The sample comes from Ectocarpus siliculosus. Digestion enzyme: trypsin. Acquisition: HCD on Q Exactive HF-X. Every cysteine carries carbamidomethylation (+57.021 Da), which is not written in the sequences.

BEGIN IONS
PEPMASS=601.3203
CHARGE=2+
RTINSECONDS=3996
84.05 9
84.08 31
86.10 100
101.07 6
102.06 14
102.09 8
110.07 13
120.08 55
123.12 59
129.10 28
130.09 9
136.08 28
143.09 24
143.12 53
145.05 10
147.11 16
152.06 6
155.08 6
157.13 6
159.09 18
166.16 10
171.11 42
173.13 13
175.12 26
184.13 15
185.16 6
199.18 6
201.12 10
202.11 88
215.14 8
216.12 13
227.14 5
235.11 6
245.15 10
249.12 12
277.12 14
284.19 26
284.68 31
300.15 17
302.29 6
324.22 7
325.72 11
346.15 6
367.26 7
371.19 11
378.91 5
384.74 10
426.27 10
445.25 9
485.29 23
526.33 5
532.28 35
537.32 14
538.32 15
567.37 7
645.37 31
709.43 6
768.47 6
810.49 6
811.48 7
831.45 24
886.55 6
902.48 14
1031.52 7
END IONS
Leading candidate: GIEAWISAAQR, probability 99%
Elemental formula: C53H84N16O16
Explained intensity: 36%
Bonds covered: 7 of 10
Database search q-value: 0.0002
Protein: Sarcosine-dimethylglycine methyltransferase (Esi_0085_0124, D7G7W9)
Location: 258-268
Protein's organism: Ectocarpus siliculosus
Neutral mass: 1200.626 Da
Annotated peaks: imm E-18 (84.05), imm L/I (86.10), imm Q (101.07), imm E (102.06), a2 (143.12), imm W (159.09), b2 (171.11), y1 (175.12), b3 (300.15), b4 (371.19), y4 (445.25), y5 (532.28), y6 (645.37), y7 (831.45), y8 (902.48), y9 (1031.52)